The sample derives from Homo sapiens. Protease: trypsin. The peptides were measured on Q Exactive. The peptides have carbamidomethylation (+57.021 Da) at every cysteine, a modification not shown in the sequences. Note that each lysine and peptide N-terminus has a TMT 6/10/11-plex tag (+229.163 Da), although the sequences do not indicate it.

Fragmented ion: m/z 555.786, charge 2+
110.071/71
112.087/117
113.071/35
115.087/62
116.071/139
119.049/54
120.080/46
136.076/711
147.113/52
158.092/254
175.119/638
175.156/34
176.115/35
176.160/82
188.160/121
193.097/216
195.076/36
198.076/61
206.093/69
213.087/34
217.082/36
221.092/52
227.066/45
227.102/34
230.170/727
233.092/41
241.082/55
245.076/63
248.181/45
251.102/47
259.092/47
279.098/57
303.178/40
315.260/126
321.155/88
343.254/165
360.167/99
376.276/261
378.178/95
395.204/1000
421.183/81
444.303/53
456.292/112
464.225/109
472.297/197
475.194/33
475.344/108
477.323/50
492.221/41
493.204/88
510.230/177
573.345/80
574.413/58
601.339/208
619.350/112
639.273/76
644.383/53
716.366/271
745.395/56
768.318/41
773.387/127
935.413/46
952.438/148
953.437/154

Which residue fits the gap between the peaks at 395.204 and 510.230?
Here the gap is 115.026, a match for asparagine (N) with deamidation with its residue mass of 115.027.

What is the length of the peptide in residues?
The peptide is 7 residues long.

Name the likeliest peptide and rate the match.
LEEN[Deamidated]GYR
Confidence: 0.99

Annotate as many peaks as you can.
imm. R-NH3 (112.087), imm. Y (136.076), y1-NH3 (158.092), y1 (175.119), internal GY-CO (193.097), internal EN[Deamidated]-CO (217.082), internal GY (221.092), internal EN[Deamidated]-H2O (227.066), whole tag (230.170), internal EE-H2O (241.082), internal EN[Deamidated] (245.076), internal EE (259.092), a1 (315.260), y2-NH3 (321.155), b1 (343.254), y3-NH3 (378.178), y3 (395.204), a2 (444.303), b2 (472.297), y4-H2O (492.221), y4-NH3 (493.204), y4 (510.230), a3 (573.345), b3 (601.339), y5 (639.273), b4 (716.366), a5 (745.395), y6 (768.318), b5 (773.387)

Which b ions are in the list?
b1, b2, b3, b4 and b5.

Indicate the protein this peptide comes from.
Oxysterol-binding protein 1 (OSBP, P22059), residues 508 to 514.

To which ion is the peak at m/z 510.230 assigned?
Peak at m/z 510.230, assigned y4: the last 4 residues (NGYR), charge 1+.

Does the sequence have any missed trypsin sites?
Zero.